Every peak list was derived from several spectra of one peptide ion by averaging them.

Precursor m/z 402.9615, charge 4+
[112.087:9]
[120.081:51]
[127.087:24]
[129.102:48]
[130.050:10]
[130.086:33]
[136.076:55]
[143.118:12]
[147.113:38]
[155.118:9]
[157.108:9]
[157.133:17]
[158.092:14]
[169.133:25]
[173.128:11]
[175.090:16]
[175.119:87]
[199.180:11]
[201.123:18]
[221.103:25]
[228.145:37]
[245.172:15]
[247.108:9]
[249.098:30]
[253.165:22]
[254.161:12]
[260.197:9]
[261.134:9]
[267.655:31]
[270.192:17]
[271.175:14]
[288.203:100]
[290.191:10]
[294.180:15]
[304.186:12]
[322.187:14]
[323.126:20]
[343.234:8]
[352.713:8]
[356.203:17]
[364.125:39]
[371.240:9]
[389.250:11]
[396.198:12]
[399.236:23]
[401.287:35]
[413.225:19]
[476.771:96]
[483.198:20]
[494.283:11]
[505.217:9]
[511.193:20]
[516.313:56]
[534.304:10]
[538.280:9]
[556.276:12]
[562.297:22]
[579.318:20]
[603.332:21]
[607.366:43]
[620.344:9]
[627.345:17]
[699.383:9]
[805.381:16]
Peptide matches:
  RAQGEDPRYFTLR (confidence 0.99)
Elemental formula: C70H109N23O21
Theoretical neutral mass: 1607.8168 Da
Intensity explained: 38%
From protein: ATP phosphoribosyltransferase (hisG, P60757)
Protein positions: 85-97
Species: Escherichia coli
Fragment matches:
288.203: y2
476.771: y7²⁺
175.119: y1
136.076: imm(Y)
120.081: imm(F)
228.145: b2
413.225: b4
356.203: b3
270.192: y2-H2O
271.175: y2-NH3
158.092: y1-NH3
396.198: b4-NH3
389.250: y3
157.108: y1-H2O
371.240: y3-H2O
699.383: y5
112.087: imm(R-NH3)

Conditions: Sample: Escherichia coli. How were the ions fragmented? By HCD.